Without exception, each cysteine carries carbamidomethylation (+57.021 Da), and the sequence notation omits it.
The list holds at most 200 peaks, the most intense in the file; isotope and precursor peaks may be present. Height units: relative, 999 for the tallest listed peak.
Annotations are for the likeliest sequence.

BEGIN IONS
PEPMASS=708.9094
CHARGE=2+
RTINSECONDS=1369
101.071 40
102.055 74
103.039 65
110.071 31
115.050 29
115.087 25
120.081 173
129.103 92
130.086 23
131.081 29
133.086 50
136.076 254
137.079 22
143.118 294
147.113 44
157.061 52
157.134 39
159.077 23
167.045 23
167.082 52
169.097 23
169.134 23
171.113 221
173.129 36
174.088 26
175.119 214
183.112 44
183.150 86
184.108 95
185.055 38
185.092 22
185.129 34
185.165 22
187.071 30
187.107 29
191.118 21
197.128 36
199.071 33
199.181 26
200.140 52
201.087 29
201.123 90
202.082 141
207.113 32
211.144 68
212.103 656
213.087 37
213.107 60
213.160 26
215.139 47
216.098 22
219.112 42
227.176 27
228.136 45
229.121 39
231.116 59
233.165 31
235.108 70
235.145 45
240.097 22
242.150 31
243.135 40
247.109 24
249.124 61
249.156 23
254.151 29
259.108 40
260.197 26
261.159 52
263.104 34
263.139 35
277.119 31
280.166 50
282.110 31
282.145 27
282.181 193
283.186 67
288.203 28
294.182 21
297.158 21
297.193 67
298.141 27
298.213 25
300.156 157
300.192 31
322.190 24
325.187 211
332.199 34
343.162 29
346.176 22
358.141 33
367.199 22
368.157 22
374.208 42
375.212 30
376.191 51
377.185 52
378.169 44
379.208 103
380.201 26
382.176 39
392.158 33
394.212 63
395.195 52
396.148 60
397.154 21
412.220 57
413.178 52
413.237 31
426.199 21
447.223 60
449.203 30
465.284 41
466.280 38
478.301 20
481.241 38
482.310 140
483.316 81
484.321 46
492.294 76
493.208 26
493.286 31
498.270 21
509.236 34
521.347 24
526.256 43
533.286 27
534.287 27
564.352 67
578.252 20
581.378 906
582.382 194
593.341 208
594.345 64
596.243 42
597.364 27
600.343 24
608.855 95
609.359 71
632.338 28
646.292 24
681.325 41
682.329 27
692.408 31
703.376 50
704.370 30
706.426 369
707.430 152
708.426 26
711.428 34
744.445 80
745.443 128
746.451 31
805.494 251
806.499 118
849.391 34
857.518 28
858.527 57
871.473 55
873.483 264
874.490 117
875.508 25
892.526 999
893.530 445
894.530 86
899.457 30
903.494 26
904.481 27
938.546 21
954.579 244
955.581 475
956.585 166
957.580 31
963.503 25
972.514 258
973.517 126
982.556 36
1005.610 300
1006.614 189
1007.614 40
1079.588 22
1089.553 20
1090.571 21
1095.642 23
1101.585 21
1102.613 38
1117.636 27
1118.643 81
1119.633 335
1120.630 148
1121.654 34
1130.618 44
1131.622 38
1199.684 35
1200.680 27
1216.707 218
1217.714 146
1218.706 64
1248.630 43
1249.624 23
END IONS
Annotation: y1 +R = 175.119, y2 +L = 288.203, y4 +PP = 482.310, y5 +V = 581.378, y6 +Y = 744.445, y7 +I = 857.518, y8 +P = 954.579, y9 +Y = 1117.636, y10 +V = 1216.707, y10(2+) = 608.855, b2 +LS = 201.123, b3 +V = 300.192, y4-NH3 = 465.284, y5-NH3 = 564.352, y10-NH3 = 1199.684, y10-NH3(2+) = 600.343, b2-H2O = 183.112, b3-H2O = 282.181, a2 = 173.129, int(VPP) = 294.182, int(YPI) = 374.208, int(SVYP) = 447.223, Imm-Y = 136.076, Imm-Y+i = 137.079, b3-H2O+i = 283.186, y4+i = 483.316, y4+2i = 484.321, y5+i = 582.382, y10(2+)+i = 609.359, y10-NH3+i = 1200.680, y10+i = 1217.714
Leading candidate: LSVYPIYVPPLR
Estimated confidence: probable
Formula: C70H109N15O16 | Monoisotopic mass: 1415.8177 Da | Error: -9.5 ppm | Explained intensity: 22% | Backbone bonds with an ion: 9 of 11 | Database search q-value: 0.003 | Protein's organism: Vibrio cholerae | Residues the ladder does not order: L1-S2

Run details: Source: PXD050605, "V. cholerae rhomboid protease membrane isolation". The biological source of the sample is Vibrio cholerae O1 biovar El Tor str. N16961. Sample details: strain: N16961; material: membrane fraction; fraction: gel band 10. Peptides were generated by digestion with trypsin. What were the spectra measured on? Orbitrap Fusion Lumos.